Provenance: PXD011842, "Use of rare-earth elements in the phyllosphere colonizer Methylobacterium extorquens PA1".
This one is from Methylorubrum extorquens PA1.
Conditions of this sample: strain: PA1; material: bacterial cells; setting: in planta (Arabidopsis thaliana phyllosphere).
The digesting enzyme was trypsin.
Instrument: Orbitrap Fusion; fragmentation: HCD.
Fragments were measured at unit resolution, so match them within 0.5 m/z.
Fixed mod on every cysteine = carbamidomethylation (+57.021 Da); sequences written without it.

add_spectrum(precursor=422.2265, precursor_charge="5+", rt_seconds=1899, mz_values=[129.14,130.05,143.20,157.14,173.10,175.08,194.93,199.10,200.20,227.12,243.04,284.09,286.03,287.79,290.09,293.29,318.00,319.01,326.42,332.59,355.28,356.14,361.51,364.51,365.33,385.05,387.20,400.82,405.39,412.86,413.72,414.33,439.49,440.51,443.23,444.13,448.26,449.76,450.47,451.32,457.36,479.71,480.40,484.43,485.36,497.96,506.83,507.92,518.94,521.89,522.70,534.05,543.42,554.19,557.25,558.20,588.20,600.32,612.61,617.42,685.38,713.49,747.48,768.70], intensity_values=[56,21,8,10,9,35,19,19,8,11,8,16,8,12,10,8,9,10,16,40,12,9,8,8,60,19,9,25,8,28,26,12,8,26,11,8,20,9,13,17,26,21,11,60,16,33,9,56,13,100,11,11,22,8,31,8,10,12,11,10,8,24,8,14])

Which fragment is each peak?
157.14 [y_1-H2O], 175.08 [y_1], 332.59 [y_9+++], 365.33 [b_5++], 387.20 [y_3], 457.36 [b_7++], 484.43 [y_4], 485.36 [y_4 isotope], 497.96 [y_9++], 521.89 [b_8++], 557.25 [b_9++], 612.61 [y_5], 747.48 [y_14++], 768.70 [y_7]

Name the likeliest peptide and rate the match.
WRDRDPSEAPEGVKPVIR (confidence 99%)

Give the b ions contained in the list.
b5, b7, b8 and b9.

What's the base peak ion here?
The ion observed at m/z 521.89 is b_8++. It represents the first 8 residues (WRDRDPSE), charge 2+.

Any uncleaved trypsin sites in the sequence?
It contains 2, located after R2 and R4.

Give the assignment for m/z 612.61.
The peak at m/z 612.61 comes from y_5, that is, the last 5 residues (KPVIR), charge 1+.